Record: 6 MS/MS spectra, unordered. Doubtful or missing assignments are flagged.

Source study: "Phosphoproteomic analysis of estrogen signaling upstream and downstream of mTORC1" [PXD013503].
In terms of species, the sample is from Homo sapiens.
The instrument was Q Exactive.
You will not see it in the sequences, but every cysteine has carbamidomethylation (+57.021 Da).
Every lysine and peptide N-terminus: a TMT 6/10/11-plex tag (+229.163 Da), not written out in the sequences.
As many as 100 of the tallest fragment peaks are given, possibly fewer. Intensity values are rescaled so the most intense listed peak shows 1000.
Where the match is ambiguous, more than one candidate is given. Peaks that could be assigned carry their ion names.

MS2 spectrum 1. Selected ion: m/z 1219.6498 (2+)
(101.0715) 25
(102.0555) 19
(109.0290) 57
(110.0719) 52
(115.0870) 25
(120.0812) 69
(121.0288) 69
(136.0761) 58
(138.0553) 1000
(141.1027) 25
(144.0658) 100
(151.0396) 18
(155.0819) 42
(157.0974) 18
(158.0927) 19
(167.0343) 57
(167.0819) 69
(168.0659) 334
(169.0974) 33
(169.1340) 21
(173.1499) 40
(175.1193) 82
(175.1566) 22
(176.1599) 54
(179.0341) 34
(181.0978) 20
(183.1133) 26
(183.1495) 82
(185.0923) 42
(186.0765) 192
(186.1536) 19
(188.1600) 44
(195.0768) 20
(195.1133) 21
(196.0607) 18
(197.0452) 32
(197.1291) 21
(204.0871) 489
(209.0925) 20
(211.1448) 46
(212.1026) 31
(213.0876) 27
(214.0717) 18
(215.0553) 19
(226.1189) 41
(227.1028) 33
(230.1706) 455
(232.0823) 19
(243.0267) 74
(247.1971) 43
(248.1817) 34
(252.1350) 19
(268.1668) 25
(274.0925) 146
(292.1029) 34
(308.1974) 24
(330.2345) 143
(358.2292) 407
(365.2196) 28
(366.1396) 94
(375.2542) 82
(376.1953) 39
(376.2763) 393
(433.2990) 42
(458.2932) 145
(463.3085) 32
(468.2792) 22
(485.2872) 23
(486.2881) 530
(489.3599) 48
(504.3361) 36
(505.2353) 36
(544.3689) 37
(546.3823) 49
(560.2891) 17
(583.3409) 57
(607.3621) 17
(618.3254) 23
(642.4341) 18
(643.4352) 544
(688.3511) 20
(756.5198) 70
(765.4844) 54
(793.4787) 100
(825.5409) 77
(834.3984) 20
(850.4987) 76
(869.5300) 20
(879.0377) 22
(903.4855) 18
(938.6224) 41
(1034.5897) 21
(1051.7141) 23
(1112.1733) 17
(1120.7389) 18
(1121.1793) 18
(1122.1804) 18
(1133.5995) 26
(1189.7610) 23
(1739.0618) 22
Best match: unassigned

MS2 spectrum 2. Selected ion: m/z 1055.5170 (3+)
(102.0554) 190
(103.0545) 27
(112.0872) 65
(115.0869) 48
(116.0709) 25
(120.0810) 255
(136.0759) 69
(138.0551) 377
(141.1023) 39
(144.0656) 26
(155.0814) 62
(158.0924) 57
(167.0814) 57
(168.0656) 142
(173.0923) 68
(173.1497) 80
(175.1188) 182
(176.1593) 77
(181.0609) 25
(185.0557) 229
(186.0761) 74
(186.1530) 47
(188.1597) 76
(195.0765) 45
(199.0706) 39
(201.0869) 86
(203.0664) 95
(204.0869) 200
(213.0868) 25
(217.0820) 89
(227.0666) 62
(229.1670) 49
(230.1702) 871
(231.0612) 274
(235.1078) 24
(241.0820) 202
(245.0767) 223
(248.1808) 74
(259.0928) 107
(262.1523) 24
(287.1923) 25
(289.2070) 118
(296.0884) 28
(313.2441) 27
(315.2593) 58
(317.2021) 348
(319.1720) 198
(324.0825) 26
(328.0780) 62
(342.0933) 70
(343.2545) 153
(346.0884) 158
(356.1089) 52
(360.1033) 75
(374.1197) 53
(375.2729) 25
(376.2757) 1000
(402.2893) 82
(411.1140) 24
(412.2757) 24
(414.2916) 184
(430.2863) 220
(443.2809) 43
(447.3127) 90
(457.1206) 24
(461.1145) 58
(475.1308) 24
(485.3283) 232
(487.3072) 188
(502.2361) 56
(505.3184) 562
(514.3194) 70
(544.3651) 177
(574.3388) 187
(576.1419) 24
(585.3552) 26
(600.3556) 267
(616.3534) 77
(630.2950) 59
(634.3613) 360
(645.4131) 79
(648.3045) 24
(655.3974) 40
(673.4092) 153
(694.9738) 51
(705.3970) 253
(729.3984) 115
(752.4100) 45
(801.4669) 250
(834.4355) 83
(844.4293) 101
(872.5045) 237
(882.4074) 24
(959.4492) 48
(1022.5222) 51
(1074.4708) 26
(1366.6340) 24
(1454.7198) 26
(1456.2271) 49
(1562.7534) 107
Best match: no confident match

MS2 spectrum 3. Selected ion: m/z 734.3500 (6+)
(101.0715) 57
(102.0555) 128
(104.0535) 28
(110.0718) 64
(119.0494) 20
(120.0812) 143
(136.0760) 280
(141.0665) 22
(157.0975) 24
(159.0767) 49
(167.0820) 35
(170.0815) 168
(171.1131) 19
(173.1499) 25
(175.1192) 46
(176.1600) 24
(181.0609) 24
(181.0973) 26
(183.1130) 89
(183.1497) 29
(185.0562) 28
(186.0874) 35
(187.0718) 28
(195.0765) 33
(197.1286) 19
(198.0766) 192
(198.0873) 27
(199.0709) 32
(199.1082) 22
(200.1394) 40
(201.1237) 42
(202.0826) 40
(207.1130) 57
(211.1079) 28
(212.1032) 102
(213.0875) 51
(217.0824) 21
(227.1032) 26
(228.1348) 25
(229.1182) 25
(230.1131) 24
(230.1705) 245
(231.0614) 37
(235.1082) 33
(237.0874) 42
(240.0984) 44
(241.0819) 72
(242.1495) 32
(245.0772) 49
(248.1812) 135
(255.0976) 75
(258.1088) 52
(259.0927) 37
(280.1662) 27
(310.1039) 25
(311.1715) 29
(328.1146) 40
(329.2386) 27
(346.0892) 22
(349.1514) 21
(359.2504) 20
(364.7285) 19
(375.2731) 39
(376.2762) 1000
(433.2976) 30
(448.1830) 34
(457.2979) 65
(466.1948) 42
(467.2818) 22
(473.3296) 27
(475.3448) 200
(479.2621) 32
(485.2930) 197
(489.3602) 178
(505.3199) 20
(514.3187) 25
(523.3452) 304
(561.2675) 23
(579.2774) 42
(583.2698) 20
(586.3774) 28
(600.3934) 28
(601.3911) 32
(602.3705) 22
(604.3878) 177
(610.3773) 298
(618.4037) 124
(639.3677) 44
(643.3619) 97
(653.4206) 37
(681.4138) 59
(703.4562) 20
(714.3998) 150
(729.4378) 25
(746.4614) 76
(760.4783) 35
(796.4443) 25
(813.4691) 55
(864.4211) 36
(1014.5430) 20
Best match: none found

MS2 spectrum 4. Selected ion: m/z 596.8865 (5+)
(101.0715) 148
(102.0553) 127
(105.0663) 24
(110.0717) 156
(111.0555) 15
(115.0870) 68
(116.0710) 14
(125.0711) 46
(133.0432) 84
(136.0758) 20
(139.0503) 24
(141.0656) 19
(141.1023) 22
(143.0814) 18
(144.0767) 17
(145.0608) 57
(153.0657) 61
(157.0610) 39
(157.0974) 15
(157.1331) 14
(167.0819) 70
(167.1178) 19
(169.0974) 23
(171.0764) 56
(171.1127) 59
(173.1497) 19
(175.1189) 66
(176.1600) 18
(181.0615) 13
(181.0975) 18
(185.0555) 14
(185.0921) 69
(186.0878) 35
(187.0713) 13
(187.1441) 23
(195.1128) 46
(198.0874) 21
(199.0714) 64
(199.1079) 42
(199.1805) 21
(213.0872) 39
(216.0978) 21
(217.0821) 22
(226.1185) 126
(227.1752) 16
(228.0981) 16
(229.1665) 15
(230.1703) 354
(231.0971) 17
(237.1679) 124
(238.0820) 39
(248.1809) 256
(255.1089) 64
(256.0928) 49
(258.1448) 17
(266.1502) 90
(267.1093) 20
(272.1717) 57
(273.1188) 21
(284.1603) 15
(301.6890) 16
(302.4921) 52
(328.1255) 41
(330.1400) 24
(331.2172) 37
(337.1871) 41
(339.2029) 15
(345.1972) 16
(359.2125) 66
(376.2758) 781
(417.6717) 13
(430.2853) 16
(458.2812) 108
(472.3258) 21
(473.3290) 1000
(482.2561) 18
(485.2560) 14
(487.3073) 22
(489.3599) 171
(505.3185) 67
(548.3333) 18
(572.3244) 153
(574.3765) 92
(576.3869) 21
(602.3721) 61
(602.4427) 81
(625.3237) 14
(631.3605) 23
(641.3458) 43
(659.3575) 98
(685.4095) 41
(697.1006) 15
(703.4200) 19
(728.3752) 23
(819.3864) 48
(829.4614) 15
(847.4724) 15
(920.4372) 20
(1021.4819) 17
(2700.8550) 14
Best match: no confident match

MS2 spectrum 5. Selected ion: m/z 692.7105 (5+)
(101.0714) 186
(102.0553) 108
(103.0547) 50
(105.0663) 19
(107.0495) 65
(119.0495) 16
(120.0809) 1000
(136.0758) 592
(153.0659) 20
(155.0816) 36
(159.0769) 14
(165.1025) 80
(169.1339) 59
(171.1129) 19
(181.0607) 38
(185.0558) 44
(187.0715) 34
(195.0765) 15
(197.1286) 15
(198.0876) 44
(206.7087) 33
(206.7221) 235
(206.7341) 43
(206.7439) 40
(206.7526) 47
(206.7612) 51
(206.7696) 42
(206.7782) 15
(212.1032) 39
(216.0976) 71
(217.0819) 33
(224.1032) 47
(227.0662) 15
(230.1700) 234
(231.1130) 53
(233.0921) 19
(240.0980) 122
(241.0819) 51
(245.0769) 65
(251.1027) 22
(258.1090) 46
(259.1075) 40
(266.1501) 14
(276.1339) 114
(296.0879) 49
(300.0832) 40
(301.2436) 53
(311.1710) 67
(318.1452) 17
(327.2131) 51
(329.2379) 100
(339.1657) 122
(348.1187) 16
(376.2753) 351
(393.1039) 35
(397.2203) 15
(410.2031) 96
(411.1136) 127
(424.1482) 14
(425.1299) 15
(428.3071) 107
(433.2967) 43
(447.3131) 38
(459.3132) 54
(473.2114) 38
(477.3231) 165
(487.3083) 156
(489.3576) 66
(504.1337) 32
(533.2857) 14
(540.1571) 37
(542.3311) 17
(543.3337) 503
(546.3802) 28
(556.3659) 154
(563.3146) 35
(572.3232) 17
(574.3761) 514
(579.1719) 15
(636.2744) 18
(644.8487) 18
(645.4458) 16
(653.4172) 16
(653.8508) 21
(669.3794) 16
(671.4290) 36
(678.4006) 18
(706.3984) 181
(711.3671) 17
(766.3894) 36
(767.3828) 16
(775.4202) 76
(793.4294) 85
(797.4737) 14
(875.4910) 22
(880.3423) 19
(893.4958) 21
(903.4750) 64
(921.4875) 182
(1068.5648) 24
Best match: no reliable match

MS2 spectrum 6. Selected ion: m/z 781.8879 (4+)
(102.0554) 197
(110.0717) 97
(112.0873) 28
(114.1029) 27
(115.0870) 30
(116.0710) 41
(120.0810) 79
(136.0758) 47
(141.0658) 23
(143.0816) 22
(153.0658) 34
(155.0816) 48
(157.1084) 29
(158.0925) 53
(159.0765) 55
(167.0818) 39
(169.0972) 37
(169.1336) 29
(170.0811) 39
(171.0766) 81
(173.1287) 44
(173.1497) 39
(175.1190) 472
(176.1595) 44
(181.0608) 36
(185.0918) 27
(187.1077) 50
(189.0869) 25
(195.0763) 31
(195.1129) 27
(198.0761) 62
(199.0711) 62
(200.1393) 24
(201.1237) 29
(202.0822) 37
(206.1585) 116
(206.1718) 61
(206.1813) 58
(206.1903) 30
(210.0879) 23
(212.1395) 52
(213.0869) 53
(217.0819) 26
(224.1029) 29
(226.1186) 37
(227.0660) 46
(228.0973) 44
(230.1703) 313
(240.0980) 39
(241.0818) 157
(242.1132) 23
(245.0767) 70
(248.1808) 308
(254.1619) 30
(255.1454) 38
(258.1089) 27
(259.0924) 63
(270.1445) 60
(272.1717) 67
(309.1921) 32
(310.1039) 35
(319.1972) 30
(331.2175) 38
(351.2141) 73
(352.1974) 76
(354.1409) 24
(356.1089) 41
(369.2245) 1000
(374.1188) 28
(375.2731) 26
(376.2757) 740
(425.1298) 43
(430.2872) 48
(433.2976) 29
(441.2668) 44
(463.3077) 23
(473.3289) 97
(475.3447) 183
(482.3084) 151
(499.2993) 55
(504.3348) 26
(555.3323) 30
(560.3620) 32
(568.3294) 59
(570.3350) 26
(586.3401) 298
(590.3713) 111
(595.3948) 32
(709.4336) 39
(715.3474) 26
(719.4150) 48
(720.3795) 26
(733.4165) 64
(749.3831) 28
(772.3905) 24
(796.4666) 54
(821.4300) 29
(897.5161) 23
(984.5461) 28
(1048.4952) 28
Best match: unknown